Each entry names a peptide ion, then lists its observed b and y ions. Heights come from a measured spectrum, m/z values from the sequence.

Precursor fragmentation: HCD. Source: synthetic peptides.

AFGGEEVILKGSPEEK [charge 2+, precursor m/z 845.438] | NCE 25
{147.113, 12} (y1)
{219.113, 10} (b2)
{276.155, 31} (y2)
{333.156, 4} (b4)
{405.198, 2} (y3)
{462.198, 12} (b5)
{502.251, 56} (y4)
{589.283, 19} (y5)
{591.241, 23} (b6)
{614.843, 3} (y11++)
{646.304, 98} (y6)
{679.364, 8} (y12++)
{690.309, 51} (b7)
{707.864, 25} (b14++)
{707.875, 25} (y13++)
{736.386, 100} (y14++)
{772.386, 9} (b15++)
{774.399, 67} (y7)
{803.393, 52} (b8)
{809.920, 20} (y15++)
{887.483, 82} (y8)
{916.477, 43} (b9)
{1000.567, 80} (y9)
{1044.572, 12} (b10)
{1099.636, 33} (y10)
{1101.594, 8} (b11)
{1188.626, 34} (b12)
{1228.678, 24} (y11)
{1414.721, 23} (b14)
{1414.742, 23} (y13)
{1471.764, 14} (y14)
{1543.764, 3} (b15)

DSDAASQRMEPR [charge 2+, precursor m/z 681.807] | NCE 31
{175.119, 6} (y1)
{203.066, 2} (b2)
{272.172, 100} (y2)
{318.093, 6} (b3)
{389.130, 4} (b4)
{401.214, 2} (y3)
{452.227, 1} (y7++)
{460.167, 3} (b5)
{487.745, 2} (y8++)
{523.264, 63} (y9++)
{532.255, 3} (y4)
{580.777, 4} (y10++)
{624.294, 58} (y11++)
{831.359, 2} (b8)
{962.400, 2} (b9)
{1091.442, 54} (b10)
{1188.495, 1} (b11)

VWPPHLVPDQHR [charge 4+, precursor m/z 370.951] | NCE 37
{156.593, 8} (y2++)
{175.119, 84} (y1)
{220.622, 1} (y3++)
{286.155, 8} (b2)
{312.178, 24} (y2)
{326.662, 29} (y5++)
{334.514, 1} (y8+++)
{376.196, 6} (y6++)
{440.236, 84} (y3)
{555.263, 50} (y4)
{652.316, 100} (y5)
{691.360, 1} (y11++)
{751.385, 20} (y6)
{864.469, 21} (y7)
{1001.528, 2} (y8)

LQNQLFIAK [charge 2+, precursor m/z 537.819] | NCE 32
{147.113, 15} (y1)
{218.150, 31} (y2)
{242.150, 50} (b2)
{331.234, 20} (y3)
{356.193, 22} (b3)
{360.226, 1} (y6++)
{417.248, 1} (y7++)
{478.302, 29} (y4)
{481.277, 7} (y8++)
{484.251, 5} (b4)
{591.386, 18} (y5)
{597.336, 2} (b5)
{719.445, 12} (y6)
{744.404, 3} (b6)
{833.488, 100} (y7)
{857.488, 1} (b7)
{961.547, 11} (y8)

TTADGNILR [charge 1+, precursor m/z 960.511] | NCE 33
{175.119, 28} (y1)
{288.203, 2} (y2)
{560.231, 8} (b6)
{572.352, 100} (y5)
{673.315, 6} (b7)
{859.463, 3} (y8)

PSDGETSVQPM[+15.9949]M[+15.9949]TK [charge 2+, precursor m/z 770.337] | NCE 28
{147.113, 4} (y1)
{185.092, 17} (b2)
{248.160, 7} (y2)
{300.119, 25} (b3)
{357.140, 12} (b4)
{395.196, 7} (y3)
{486.183, 46} (b5)
{542.231, 3} (y4)
{587.231, 18} (b6)
{639.284, 100} (y5)
{674.263, 10} (b7)
{678.294, 2} (y12++)
{721.811, 4} (y13++)
{767.343, 27} (y6)
{773.331, 17} (b8)
{866.411, 14} (y7)
{901.390, 34} (b9)
{953.443, 24} (y8)
{1054.491, 30} (y9)
{1145.478, 2} (b11)
{1183.533, 3} (y10)
{1240.555, 7} (y11)
{1355.582, 9} (y12)
{1393.561, 2} (b13)
{1442.614, 8} (y13)

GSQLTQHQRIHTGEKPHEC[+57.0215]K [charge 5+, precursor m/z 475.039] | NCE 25
{145.061, 100} (b2)
{147.113, 3} (y1)
{273.119, 20} (b3)
{307.143, 23} (y2)
{335.652, 24} (y5++)
{362.506, 12} (y9+++)
{386.203, 9} (b4)
{399.700, 7} (y6++)
{408.193, 4} (y10+++)
{436.186, 6} (y3)
{492.732, 36} (y8++)
{497.921, 13} (y12+++)
{525.266, 5} (b14+++)
{540.607, 38} (y13+++)
{543.256, 28} (y9++)
{586.294, 46} (y14+++)
{611.785, 8} (y10++)
{628.980, 18} (y15+++)
{662.662, 60} (y16+++)
{670.298, 12} (y5)
{694.363, 6} (b12++)
{700.357, 14} (y17+++)

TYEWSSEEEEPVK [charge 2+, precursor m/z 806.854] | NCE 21
{147.113, 38} (y1)
{265.118, 80} (b2)
{343.234, 50} (y3)
{394.161, 83} (b3)
{472.277, 15} (y4)
{580.240, 29} (b4)
{601.319, 11} (y5)
{610.278, 12} (y10++)
{667.272, 13} (b5)
{674.799, 34} (y11++)
{730.362, 32} (y6)
{859.404, 18} (y7)
{946.436, 60} (y8)
{1012.389, 16} (b8)
{1033.468, 97} (y9)
{1219.548, 100} (y10)
{1270.475, 18} (b10)
{1348.590, 75} (y11)

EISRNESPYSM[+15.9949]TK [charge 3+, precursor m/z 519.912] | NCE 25
{147.113, 1} (y1)
{241.618, 1} (y4++)
{243.134, 4} (b2)
{248.160, 1} (y2)
{365.180, 2} (b6++)
{371.676, 83} (y6++)
{395.196, 2} (y3)
{408.696, 3} (b7++)
{415.192, 8} (y7++)
{457.222, 2} (b8++)
{482.228, 16} (y4)
{600.310, 1} (b5)
{614.785, 2} (y10++)
{645.291, 22} (y5)
{658.301, 42} (y11++)
{714.843, 2} (y12++)
{729.353, 6} (b6)
{742.344, 100} (y6)
{816.385, 13} (b7)
{829.376, 8} (y7)
{958.419, 1} (y8)

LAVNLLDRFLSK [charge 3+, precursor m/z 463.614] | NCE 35
{147.113, 38} (y1)
{185.128, 82} (b2)
{234.145, 62} (y2)
{284.197, 5} (b3)
{325.703, 2} (y5++)
{347.229, 9} (y3)
{383.216, 5} (y6++)
{398.240, 10} (b4)
{439.758, 16} (y7++)
{494.297, 6} (y4)
{496.300, 33} (y8++)
{511.324, 3} (b5)
{553.322, 92} (y9++)
{602.856, 100} (y10++)
{638.375, 90} (y11++)
{650.398, 23} (y5)
{765.425, 43} (y6)
{878.509, 73} (y7)
{991.594, 35} (y8)
{1042.604, 14} (b9)
{1105.636, 32} (y9)